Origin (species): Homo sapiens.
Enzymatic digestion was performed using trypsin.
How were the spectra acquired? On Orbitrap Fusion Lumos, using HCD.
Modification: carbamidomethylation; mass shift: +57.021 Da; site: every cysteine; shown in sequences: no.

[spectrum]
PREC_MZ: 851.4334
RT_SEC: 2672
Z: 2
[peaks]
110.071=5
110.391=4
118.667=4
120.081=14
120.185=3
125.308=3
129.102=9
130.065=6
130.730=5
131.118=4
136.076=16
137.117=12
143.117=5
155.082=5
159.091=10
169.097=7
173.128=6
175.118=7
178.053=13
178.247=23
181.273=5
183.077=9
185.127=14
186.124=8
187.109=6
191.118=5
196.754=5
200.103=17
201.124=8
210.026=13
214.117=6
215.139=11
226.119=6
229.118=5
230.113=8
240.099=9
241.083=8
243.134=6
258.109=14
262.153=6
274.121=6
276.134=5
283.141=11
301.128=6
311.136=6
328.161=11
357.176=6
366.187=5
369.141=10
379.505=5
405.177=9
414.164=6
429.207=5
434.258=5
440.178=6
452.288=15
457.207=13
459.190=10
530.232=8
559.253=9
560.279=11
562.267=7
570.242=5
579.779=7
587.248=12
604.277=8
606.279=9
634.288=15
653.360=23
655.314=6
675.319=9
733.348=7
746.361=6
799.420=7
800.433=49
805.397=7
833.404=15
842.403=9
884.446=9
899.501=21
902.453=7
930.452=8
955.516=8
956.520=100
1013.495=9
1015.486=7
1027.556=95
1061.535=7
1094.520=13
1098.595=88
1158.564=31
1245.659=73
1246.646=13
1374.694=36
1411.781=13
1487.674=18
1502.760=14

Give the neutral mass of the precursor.
1700.852 Da, which is the difference m/z − 1.00728 multiplied by 2.

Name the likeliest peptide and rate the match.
{"AQQEFAAGVFSNPAVR(+10.01)": "firm, 99%"}

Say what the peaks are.
y_9 956.520
y_10 1027.556
y_11 1098.595
y_12 1245.659
y_7 800.433
y_13 1374.694
y_6 653.360
y_8 899.501
b_2 200.103
y_4 452.288
immonium F 120.081
int. QE 258.109
y_1 185.127
y_14 1502.760
b_4 457.207
b_5-NH3 587.248
b_3 328.161
int. NPA 283.141
b_6 675.319
int. QEF 405.177
b_2-NH3 183.077
int. QE-H2O 240.099
int. QE-CO 230.113
b_5 604.277
b_9 902.453
int. PA 169.097
b_7 746.361
b_3-NH3 311.136
b_4-NH3 440.178
a_4 429.207